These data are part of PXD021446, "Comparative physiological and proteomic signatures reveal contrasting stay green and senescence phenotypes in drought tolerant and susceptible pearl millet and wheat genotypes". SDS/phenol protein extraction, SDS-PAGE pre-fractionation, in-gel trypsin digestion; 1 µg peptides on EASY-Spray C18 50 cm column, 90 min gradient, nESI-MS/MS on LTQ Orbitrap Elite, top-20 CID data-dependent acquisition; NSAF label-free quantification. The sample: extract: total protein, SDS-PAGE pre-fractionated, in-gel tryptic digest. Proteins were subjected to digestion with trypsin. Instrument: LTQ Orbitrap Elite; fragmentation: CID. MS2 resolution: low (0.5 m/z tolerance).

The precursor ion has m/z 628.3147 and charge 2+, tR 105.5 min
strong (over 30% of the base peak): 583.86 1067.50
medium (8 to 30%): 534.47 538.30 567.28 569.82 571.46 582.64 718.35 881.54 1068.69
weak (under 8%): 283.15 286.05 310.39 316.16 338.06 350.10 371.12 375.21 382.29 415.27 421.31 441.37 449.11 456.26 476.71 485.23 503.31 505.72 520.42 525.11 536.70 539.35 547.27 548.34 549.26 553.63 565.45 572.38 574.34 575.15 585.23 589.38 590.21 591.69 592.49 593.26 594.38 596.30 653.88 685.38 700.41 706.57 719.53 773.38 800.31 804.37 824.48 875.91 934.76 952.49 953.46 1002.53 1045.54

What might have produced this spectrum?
{"ITIQDFYADVA": 0.99}

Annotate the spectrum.
375.21,y4
456.26,b4
538.30,y5
539.35,y5 13C
571.46,b5
685.38,y6
700.41,b6-H2O
718.35,b6
719.53,b6 13C
800.31,y7
881.54,b7
952.49,b8
953.46,b8 13C
1067.50,b9
1068.69,b9 13C